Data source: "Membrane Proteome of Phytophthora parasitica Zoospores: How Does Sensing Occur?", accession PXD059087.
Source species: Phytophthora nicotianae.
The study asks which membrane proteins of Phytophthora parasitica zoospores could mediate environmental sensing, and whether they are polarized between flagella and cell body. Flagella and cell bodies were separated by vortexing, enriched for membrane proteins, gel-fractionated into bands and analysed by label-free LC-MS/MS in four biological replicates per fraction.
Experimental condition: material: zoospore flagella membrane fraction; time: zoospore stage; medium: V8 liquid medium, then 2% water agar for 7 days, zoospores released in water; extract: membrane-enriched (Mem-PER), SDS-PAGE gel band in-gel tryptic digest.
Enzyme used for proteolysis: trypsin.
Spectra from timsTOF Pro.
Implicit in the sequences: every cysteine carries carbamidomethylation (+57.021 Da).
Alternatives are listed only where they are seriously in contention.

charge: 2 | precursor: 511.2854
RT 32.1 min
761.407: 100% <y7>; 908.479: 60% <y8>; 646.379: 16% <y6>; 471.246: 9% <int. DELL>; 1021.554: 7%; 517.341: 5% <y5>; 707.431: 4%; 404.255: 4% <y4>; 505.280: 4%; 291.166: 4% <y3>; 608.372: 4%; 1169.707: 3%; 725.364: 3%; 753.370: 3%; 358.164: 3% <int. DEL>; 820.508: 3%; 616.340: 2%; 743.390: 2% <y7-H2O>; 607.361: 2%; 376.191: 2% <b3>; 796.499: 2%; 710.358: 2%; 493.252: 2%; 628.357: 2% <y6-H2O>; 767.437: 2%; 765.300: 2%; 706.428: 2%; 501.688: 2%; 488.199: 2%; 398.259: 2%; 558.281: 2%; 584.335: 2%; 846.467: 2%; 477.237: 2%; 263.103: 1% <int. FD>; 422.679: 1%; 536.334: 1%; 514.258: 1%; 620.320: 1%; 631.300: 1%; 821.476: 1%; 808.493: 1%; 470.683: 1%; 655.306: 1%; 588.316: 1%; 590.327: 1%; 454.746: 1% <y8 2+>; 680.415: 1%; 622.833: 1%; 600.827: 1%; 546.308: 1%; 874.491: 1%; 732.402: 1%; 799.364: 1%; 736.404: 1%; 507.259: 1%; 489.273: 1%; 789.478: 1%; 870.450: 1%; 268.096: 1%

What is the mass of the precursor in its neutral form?
Multiplying (m/z − 1.00728) by 2 gives a neutral mass of 1020.556 Da.

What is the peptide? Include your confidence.
- LFDELLSGK (confidence 99%)